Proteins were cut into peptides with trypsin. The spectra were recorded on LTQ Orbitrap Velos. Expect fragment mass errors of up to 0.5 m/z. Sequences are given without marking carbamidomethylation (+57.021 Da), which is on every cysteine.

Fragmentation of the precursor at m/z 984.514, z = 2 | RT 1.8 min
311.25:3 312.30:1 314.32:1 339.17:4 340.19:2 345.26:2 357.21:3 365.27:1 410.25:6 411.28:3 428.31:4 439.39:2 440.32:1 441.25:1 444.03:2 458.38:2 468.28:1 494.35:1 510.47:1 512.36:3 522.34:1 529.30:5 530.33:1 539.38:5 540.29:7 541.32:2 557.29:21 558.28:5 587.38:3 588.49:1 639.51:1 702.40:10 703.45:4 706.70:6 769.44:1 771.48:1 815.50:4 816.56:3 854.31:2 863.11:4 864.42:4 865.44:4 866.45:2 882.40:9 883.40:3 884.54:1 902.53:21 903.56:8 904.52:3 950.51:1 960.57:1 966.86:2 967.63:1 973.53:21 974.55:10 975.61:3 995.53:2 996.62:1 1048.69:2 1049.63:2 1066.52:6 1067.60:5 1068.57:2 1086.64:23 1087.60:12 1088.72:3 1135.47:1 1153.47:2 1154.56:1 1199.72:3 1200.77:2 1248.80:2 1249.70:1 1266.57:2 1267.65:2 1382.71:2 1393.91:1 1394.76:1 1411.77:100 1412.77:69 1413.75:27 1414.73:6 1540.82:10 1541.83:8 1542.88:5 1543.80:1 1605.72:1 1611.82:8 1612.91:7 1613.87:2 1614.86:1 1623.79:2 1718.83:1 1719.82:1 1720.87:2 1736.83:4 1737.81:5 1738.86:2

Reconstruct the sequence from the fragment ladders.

Precursor m/z = 984.514, charge = 2+, neutral mass = 1967.013 Da.

y ions, from the C-terminus, starting at water plus a proton (19.018):
y ion 345.26: +326.24 = tentatively Y + Y
y ion 458.38: +113.12 = L/I
y ion 587.38: +129.00 = E
y ion 702.40: +115.02 = D
y ion 815.50: +113.10 = L/I
y ion 902.53: +87.03 = S
y ion 973.53: +71.00 = A
y ion 1086.64: +113.11 = L/I
y ion 1199.72: +113.08 = L/I
y ion 1411.77: +212.05 = a gap (could be D + P, or L/I + V, in either order)
y ion 1540.82: +129.05 = E
y ion 1611.82: +71.00 = A
Last y ion to MH+: 356.20 = an unresolved gap

b ladder (N-terminus first), start = proton (1.007):
b ion 357.21: +356.20 = an unresolved gap
b ion 428.31: +71.10 = A
b ion 557.29: +128.98 = E
b ion 882.40: +325.11 = an unresolved gap
b ion 995.53: +113.13 = L/I
b ion 1066.52: +70.99 = A
b ion 1153.47: +86.95 = S
b ion 1736.83: +583.36 = an unresolved gap
Gap between the last b ion and the whole peptide (MH+, less water): 213.18 = a gap (could be G + R, or N + V, in either order)

b 1736.83 plus y 345.26 differs from the neutral mass plus two protons by 113.06 = L/I

Combined: <gap 356.20>AE<gap 212.05>LLASLDELL<gap 213.18>. These steps give only the mass of each gap. L = Leu or Ile.

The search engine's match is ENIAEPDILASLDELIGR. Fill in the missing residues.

356.20 = ENI (calculated 356.170)
212.05 = PD (calculated 212.080)
213.18 = GR (calculated 213.123)
The peptide's calculated mass is 1967.021 Da.

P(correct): 99%
Assignments:
- 339.17: b3-H2O+
- 345.26: y3+
- 357.21: b3+
- 410.25: b4-H2O+
- 428.31: b4+
- 458.38: y4+
- 529.30: a5+
- 539.38: b5-H2O+
- 540.29: b5-NH3+
- 541.32: b5-NH3+ M+1
- 557.29: b5+
- 558.28: b5+ M+1
- 587.38: y5+
- 588.49: y5+ M+1
- 702.40: y6+
- 703.45: y6+ M+1
- 815.50: y7+
- 863.11: y16++
- 864.42: b8-H2O+
- 882.40: b8+
- 883.40: b8+ M+1
- 902.53: y8+
- 903.56: y8+ M+1
- 973.53: y9+
- 974.55: y9+ M+1
- 995.53: b9+
- 996.62: b9+ M+1
- 1049.63: b10-NH3+
- 1066.52: b10+
- 1086.64: y10+
- 1087.60: y10+ M+1
- 1153.47: b11+
- 1154.56: b11+ M+1
- 1199.72: y11+
- 1200.77: y11+ M+1
- 1411.77: y13+
- 1412.77: y13+ M+1
- 1540.82: y14+
- 1541.83: y14+ M+1
- 1611.82: y15+
- 1612.91: y15+ M+1
- 1736.83: b16+
- 1737.81: b16+ M+1